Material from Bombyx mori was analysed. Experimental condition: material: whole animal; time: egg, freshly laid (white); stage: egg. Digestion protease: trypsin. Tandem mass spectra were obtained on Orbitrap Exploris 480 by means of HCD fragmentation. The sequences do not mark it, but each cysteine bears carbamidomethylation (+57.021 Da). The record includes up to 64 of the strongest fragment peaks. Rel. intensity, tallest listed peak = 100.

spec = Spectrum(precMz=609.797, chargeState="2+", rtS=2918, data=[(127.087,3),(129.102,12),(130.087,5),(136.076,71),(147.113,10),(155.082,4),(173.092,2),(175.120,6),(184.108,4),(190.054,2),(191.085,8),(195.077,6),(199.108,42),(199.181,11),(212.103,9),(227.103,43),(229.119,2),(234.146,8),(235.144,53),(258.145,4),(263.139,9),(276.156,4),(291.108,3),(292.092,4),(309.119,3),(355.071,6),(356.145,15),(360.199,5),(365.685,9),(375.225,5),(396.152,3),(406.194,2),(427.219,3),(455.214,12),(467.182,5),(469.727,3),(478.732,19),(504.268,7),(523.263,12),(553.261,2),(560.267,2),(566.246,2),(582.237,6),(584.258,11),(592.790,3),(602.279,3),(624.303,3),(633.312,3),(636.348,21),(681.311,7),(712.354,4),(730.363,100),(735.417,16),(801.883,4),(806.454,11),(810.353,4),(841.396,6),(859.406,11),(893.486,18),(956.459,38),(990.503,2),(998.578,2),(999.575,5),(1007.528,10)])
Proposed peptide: VYPEPEEVEK, 99%
Formula: C55H83N11O20 | Calculated monoisotopic mass: 1217.5816 Da | Explained intensity: 69% | Bond coverage: 9 of 9 | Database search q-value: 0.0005 | From protein: Fatty acyl-CoA reductase (A0A8R2AKD1) | Position in protein: 171-180 | Species: Bombyx mori
Peak annotations:
| m/z | ion |
|---|---|
| 147.113 | y1 +K |
| 276.156 | y2 +E |
| 375.225 | y3 +V |
| 504.268 | y4 +E |
| 633.312 | y5 +E |
| 730.363 | y6 +P |
| 365.685 | y6++ |
| 859.406 | y7 +E |
| 956.459 | y8 +P |
| 478.732 | y8++ |
| 560.267 | y9++ +Y |
| 263.139 | b2 +VY |
| 129.102 | y1-H2O |
| 130.087 | y1-NH3 |
| 258.145 | y2-H2O |
| 712.354 | y6-H2O |
| 841.396 | y7-H2O |
| 469.727 | y8-H2O++ |
| 235.144 | a2 |
| 199.108 | internal PE-CO |
| 227.103 | internal PE |
| 229.119 | internal EV |
| 356.145 | internal EPE |
| 455.214 | internal PEEV |
| 584.258 | internal PEEVE |
| 681.311 | internal PEPEEV |
| 136.076 | imm. Y |
Likely co-fragmented peptide: NPNSAVLYANR (2+), giving y1 175.120, b2 212.103, y3 360.199, y4 523.263, y5 636.348, y6 735.417, y7 806.454, y8 893.486, y9 1007.528